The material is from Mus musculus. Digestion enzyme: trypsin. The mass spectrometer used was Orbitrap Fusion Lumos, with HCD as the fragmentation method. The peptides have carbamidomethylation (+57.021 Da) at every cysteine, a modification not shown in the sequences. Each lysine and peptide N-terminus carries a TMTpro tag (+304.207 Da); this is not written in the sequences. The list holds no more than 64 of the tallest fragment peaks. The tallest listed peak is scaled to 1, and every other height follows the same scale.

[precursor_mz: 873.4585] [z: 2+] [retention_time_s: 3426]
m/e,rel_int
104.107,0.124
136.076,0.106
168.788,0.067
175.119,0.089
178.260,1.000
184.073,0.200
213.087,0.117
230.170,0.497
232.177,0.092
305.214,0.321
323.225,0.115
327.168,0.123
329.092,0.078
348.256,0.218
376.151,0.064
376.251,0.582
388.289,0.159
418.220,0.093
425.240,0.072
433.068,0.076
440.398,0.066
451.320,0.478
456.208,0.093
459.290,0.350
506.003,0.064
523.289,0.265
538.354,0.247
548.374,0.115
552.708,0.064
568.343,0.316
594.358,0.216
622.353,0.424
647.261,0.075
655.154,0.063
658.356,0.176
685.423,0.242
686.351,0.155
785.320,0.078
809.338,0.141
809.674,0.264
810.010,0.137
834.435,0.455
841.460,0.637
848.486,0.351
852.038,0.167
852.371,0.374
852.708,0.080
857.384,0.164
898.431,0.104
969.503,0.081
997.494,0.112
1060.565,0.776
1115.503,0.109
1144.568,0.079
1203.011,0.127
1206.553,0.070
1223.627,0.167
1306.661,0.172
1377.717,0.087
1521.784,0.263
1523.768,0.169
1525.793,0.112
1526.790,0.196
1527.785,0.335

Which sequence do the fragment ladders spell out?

For the precursor at m/z 873.4585 in charge state 2+, the neutral mass is 1744.902 Da.

Here is the y series, read from the C-terminus and starting from water plus a proton (19.018):
y1 451.320: +432.302 = K(+304.21)
y2 538.354: +87.034 = S
y3 685.423: +147.069 = F
y4 848.486: +163.063 = Y
y6 1060.565: +212.079 = a mass that would fit D + P
y7 1223.627: +163.062 = Y
MH+ minus the last y ion: 522.28 = a mass that would fit A + M(+15.99), or M + S, after taking off the terminal +304.21

b ions in order from the N-terminus, measured from a proton (1.007):
b1 376.251: +375.244 = A with the terminal +304.21
b2 523.289: +147.038 = M(+15.99)
b3 686.351: +163.062 = Y
b5 898.431: +212.080 = a mass that would fit D + P

The steps fix AM(ox)Y<212.080>YFSK, where a mass stands for residues that they leave open.

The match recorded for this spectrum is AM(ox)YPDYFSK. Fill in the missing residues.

212.080: PD, 212.080 by calculation
Peptide mass: 1744.899 Da (calculated).

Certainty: secure, 99%
Explained peaks: 136.076 -> Y immonium; 305.214 -> tag ion; 348.256 -> a1; 376.151 -> internal YPD; 376.251 -> b1; 451.320 -> y1; 459.290 -> b2-CH4SO; 523.289 -> b2; 538.354 -> y2; 622.353 -> b3-CH4SO; 658.356 -> a3; 685.423 -> y3; 686.351 -> b3; 834.435 -> b5-CH4SO; 841.460 -> prec-CH4SO 2+; 848.486 -> y4; 898.431 -> b5; 997.494 -> b6-CH4SO; 1060.565 -> y6; 1144.568 -> b7-CH4SO; 1223.627 -> y7; 1306.661 -> y8-CH4SO